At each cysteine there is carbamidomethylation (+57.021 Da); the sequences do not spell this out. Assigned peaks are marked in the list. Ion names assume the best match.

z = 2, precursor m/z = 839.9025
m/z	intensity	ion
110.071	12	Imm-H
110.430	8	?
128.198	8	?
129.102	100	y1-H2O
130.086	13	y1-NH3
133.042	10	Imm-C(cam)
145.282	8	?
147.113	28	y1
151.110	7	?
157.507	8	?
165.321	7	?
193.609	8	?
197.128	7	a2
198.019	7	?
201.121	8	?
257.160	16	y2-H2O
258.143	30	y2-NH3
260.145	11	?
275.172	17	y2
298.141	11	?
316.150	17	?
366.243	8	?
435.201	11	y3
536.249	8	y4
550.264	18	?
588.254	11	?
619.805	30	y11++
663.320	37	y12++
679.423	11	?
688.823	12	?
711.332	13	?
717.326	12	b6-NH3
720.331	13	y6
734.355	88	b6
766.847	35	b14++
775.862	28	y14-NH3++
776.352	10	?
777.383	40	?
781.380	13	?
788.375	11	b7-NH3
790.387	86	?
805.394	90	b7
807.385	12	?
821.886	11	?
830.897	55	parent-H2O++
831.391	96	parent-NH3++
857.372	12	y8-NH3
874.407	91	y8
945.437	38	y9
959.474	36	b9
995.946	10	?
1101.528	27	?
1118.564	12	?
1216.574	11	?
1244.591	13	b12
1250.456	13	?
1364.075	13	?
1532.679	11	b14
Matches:
#1 (pyro)-QLESHRAPGPSTCQK, secure, 99%
Modified residues: cyclisation to pyroglutamate on the N-terminus | Molecular formula: C69H111N23O24S | Calculated mass: 1677.7893 Da | Precursor error: +0.7 ppm | Intensity explained: 68% | Bond coverage: 9 of 14 | From protein: A-kinase anchor protein 4 (AKAP4, Q5JQC9) | Residues: 600-614 | Organism: Homo sapiens | Measured neutral mass: 1677.790 Da

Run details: In terms of species, the sample is from Homo sapiens. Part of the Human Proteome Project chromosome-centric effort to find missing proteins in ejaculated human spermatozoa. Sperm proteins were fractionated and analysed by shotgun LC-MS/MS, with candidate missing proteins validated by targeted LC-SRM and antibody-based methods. Conditions of this sample: material: ejaculated spermatozoa. Cleavage enzyme: trypsin. The fragmentation method was HCD.